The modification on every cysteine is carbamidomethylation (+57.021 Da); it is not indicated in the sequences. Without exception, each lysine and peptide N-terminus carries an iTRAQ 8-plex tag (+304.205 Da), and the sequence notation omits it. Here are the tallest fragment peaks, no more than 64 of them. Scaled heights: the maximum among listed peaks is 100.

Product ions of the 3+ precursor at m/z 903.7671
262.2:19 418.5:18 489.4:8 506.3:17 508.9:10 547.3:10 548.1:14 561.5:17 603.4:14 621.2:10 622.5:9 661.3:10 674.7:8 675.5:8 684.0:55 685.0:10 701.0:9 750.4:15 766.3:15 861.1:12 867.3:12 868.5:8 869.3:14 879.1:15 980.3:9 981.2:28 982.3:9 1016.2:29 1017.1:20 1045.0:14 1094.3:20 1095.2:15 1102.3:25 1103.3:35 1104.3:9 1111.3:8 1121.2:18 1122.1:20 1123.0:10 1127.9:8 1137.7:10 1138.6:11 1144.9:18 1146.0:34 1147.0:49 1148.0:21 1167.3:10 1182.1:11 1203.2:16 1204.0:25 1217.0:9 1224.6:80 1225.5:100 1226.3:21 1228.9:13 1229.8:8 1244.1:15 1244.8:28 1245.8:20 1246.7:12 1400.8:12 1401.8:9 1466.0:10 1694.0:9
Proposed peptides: {"LANYTNLSQGVVEHEEDEDSR": 0.99}
PTMs: only the fixed ones | Share of listed intensity explained: 34% | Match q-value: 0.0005 | Protein: Solute carrier family 12 member 7 (Slc12a7, Q5RK27) | Protein positions: 89-109 | Neutral mass: 2708.279 Da
Fragment assignments: b2 = 489.4; b3 = 603.4; y5 = 621.2; y10(2+) = 622.5; b10-H2O(2+) = 674.7; b10(2+) = 684.0; y12(2+) = 701.0; b4 = 766.3; y7-H2O = 861.1; b5 = 867.3; b5 isotope = 868.5; y7 = 879.1; b15(2+) = 980.3; b6 = 981.2; b6 isotope = 982.3; y8 = 1016.2; y8 isotope = 1017.1; b16(2+) or y18-H2O(2+) = 1045.0; y19(2+) = 1111.3; b18(2+) = 1167.3; b19(2+) = 1224.6; y10 = 1244.1

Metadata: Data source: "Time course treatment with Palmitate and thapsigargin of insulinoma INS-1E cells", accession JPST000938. The analysed material came from Rattus rattus. Experimental condition: material: INS-1E insulinoma cells; strain: INS-1E. Digestion: trypsin. Tandem mass spectra were obtained on LTQ Orbitrap Velos by means of CID fragmentation. Fragment masses are of low resolution, good to about 0.5 m/z.